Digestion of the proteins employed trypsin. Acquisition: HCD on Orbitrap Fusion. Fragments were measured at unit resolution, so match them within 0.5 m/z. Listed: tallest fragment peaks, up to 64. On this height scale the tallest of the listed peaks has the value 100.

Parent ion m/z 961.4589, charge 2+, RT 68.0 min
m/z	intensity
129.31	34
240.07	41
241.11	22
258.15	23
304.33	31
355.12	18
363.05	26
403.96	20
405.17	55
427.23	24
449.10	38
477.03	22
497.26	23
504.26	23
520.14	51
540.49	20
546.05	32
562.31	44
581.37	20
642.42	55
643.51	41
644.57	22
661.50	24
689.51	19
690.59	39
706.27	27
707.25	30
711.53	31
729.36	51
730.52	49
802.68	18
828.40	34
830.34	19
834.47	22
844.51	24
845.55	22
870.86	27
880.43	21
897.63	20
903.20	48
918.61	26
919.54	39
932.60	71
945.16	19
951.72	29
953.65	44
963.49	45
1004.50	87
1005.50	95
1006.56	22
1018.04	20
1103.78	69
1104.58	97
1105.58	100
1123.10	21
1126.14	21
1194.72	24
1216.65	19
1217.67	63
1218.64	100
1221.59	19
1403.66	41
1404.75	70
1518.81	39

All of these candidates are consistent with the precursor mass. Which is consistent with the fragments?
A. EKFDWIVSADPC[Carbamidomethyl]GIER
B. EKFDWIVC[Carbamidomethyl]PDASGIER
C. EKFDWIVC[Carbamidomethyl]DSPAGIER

Candidate C. The number of matched b and y ions is 11 for A, 10 for B and 13 for C.

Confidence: 0.99
Fragment annotation: 1004.50 -> y9, 1103.78 -> y10, 405.17 -> b3, 642.42 -> y6, 520.14 -> b4, 729.36 -> y7, 240.07 -> b2-H2O, 304.33 -> y2, 706.27 -> b5, 918.61 -> b7, 844.51 -> y8, 258.15 -> b2, 689.51 -> b11++ or b5-NH3, 1216.65 -> y11